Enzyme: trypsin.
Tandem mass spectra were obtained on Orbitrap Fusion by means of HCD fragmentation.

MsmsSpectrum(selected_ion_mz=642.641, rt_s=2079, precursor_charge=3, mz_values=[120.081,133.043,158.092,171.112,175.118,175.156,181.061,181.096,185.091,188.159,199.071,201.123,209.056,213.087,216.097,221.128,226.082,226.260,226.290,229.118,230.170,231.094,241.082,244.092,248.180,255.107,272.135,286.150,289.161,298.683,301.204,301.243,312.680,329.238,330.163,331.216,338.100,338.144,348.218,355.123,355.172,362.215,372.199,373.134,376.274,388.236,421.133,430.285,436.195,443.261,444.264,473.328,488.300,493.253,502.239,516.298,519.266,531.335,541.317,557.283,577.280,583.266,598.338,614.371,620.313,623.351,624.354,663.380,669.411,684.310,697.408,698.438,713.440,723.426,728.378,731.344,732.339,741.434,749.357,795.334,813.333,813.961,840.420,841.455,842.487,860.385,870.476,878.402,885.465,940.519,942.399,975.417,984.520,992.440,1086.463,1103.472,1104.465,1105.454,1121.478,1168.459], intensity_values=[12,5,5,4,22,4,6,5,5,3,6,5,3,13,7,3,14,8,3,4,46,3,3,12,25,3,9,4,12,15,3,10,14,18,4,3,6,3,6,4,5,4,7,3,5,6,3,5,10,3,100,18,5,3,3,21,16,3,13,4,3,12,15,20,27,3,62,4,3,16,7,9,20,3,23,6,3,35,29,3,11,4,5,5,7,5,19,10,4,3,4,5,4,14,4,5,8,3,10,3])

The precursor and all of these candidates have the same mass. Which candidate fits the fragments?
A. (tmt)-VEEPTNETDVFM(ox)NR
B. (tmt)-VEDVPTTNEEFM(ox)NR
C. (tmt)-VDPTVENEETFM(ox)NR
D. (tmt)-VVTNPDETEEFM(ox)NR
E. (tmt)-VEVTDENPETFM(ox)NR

(C)
b and y ions that find a matching peak: 5 for A, 6 for B, 12 for C, 7 for D and 6 for E.

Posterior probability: 0.99
Annotated peaks: 120.081: immonium F, 158.092: y1-NH3, 175.118: y1, 230.170: intact tag, 272.135: y2-NH3, 289.161: y2, 301.243: a1, 329.238: b1, 330.163: internal-TVE, 355.123: internal-ENE-H2O, 372.199: y3-CH4SO, 373.134: internal-ENE, 436.195: y3, 444.264: b2, 519.266: y4-CH4SO, 541.317: b3, 583.266: y4, 620.313: y5-CH4SO, 624.354: b4-H2O, 684.310: y5, 713.440: a5, 723.426: b5-H2O, 741.434: b5, 749.357: y6-CH4SO, 842.487: a6, 870.476: b6, 878.402: y7-CH4SO, 942.399: y7, 984.520: b7, 992.440: y8-CH4SO, 1121.478: y9-CH4SO, 1168.459: y9-NH3